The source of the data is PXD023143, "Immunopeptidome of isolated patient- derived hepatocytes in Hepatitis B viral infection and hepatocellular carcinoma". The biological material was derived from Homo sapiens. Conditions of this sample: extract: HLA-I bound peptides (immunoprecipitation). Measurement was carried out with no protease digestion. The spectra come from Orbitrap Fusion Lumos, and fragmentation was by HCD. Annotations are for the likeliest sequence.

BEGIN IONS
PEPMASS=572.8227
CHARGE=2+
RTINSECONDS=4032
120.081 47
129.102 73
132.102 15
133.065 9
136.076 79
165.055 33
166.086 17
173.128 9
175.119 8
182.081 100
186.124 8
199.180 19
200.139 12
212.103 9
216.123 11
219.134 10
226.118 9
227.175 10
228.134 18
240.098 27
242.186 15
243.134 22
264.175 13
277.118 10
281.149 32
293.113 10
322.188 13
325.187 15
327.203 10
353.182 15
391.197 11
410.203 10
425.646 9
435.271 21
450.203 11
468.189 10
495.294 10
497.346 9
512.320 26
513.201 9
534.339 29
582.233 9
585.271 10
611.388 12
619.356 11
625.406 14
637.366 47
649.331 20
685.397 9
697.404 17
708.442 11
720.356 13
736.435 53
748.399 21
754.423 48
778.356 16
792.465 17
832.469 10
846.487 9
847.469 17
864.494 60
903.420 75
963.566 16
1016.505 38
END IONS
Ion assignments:
- 182.08: y1
- 281.15: y2
- 792.47: y7
- 240.10: b2
- 353.18: b3
- 410.20: b4
- 637.37: b6
- 736.44: b7
- 864.49: b8
- 963.57: b9
- 391.20: y3-H2O
- 619.36: b6-H2O
- 846.49: b8-H2O
- 847.47: b8-NH3
- 212.10: a2
- 325.19: a3
- 708.44: a7
- 327.20: internal-VVQ
- 136.08: immonium Y
Putative peptide: (-17.03)-QQIGKVVQVY 0.99
Mods: cyclisation to pyroglutamate on the N-terminus; Theoretical neutral mass: 1143.6288 Da; Matched intensity: 40%; Bond coverage: 7 of 9; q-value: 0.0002; Residues whose order the peaks leave open: Q1-Q2, K5-V6